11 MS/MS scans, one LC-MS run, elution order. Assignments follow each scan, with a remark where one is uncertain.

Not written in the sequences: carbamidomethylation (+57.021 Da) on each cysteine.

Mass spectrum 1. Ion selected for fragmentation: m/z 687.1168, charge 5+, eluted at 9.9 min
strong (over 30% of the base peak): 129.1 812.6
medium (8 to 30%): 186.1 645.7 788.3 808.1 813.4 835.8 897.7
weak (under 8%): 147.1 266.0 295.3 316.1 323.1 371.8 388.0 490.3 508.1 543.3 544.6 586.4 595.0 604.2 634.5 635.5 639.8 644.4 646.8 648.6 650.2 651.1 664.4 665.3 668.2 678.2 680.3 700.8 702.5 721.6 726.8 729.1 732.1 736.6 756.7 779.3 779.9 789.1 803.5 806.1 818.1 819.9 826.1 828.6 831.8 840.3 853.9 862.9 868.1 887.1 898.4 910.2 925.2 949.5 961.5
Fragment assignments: no assignments
Peptide call: no peptide assigned

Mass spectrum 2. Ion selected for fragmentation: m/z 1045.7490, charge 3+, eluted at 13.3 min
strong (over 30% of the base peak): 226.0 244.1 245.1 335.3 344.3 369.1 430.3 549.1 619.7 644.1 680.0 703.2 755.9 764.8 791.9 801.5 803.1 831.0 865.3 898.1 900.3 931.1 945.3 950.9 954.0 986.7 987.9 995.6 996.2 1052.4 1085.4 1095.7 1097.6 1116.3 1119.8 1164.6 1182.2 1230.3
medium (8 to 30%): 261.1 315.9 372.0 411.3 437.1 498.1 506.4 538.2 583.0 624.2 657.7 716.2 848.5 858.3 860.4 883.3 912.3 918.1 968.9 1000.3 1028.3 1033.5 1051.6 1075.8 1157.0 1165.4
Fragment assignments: no assignments
Peptide call: no reliable match

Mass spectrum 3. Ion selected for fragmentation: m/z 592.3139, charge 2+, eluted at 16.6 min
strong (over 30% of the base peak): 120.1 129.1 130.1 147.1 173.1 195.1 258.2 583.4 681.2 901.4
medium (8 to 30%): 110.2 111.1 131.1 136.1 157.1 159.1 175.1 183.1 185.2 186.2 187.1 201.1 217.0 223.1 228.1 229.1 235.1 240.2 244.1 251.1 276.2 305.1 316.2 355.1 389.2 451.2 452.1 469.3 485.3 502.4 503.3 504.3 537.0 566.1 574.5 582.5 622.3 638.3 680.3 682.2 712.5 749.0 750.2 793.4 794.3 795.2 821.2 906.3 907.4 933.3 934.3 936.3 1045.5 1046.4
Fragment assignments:
m/z 147.1: y1
m/z 258.2: b2
m/z 355.1: b3
m/z 680.3: b6
m/z 793.4: b7
m/z 129.1: y1-H2O
m/z 244.1: y2-H2O
m/z 240.2: b2-H2O
m/z 583.4: prec-H2O^2
Peptide call: KEPPDLLEDK
Confidence: 0.25
Also possible: EKPPDLLEDK (0.25)
The peaks leave doubt about the order of one residue pair.

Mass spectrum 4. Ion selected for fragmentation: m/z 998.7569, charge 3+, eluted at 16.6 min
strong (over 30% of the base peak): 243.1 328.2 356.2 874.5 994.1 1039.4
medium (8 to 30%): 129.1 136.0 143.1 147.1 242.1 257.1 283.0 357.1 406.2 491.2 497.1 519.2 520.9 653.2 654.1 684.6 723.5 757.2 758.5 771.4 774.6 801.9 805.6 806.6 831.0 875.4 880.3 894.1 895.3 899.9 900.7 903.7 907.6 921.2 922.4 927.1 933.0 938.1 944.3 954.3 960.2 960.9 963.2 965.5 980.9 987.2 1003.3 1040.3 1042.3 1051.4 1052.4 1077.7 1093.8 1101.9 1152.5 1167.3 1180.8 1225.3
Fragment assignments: no assignments
Peptide call: no confident match

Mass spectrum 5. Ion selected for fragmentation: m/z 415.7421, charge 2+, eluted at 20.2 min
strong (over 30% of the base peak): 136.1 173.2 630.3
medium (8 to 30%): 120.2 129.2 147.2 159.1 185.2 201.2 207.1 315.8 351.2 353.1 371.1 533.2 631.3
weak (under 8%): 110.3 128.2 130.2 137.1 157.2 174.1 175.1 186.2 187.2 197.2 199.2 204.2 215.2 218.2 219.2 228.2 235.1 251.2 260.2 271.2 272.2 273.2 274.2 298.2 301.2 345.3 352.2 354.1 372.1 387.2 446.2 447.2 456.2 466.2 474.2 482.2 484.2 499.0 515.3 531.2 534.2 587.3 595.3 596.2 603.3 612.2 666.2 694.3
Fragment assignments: no assignments
Peptide call: no confident match

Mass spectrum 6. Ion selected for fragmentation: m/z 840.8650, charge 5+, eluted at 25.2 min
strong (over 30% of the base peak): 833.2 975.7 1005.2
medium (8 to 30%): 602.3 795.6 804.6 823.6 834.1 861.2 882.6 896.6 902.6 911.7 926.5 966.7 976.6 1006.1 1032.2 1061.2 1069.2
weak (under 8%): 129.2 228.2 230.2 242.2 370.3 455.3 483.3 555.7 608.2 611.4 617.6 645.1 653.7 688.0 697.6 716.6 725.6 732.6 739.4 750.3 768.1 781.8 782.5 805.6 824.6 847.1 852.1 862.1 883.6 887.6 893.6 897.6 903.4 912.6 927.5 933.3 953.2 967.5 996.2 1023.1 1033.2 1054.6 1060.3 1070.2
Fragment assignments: no assignments
Peptide call: no reliable match

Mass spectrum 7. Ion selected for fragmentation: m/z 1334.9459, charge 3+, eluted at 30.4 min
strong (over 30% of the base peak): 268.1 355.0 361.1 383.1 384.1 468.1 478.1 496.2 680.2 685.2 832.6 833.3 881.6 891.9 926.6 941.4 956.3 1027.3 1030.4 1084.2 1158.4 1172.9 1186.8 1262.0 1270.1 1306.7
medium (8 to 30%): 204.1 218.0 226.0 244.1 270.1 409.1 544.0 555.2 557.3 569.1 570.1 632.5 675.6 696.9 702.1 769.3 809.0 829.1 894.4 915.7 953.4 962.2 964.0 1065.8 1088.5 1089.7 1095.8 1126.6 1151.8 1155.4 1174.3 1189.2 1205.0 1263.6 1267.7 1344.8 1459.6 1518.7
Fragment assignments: no assignments
Peptide call: none found

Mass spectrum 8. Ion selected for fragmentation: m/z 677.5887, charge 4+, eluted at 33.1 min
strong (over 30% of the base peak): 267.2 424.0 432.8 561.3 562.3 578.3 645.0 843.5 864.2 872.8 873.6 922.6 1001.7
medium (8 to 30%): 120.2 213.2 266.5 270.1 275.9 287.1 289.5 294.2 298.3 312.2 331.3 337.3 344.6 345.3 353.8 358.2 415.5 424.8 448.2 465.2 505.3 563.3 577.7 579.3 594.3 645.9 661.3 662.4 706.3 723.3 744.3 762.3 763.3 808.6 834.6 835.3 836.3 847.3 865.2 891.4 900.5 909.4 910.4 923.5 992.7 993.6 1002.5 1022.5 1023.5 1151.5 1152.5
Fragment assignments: no assignments
Peptide call: unidentified

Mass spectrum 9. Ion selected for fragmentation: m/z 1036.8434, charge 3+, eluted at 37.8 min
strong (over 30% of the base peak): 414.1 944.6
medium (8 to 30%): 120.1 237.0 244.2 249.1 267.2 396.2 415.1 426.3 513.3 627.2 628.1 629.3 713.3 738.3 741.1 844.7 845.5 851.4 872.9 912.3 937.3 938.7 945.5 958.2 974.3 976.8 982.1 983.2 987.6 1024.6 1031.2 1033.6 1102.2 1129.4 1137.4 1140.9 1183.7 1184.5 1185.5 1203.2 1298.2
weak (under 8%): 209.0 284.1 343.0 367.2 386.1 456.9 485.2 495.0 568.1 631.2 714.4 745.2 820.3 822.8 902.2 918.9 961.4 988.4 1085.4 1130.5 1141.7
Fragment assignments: no assignments
Peptide call: unknown

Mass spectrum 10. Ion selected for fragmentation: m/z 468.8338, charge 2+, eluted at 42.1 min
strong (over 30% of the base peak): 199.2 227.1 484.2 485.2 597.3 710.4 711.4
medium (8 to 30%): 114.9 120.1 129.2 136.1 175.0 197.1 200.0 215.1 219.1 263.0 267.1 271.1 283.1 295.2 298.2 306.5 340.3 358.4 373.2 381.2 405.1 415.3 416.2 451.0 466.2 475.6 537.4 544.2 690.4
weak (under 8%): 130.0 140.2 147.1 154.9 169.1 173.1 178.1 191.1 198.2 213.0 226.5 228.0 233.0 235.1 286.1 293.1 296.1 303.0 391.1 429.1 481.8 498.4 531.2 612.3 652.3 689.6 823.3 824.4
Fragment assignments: no assignments
Peptide call: unassigned

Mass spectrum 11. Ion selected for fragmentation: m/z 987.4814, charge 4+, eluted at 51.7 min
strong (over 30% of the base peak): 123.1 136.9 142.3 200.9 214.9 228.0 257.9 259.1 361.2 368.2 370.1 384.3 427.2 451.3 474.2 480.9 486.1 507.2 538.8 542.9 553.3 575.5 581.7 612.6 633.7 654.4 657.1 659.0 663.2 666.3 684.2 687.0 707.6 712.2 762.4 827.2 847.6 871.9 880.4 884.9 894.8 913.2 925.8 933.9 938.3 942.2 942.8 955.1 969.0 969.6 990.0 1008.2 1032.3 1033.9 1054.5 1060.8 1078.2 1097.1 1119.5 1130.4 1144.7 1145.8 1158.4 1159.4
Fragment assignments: no assignments
Peptide call: unassigned

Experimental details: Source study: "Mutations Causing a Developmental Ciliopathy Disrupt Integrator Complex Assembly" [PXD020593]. Species listed for the study: Drosophila melanogaster and Homo sapiens. Conditions of this sample: strain: S2. For digestion, trypsin was used. Mass spectrometer used: Orbitrap Fusion. Low-resolution MS/MS; allow 0.5 m/z on fragment masses.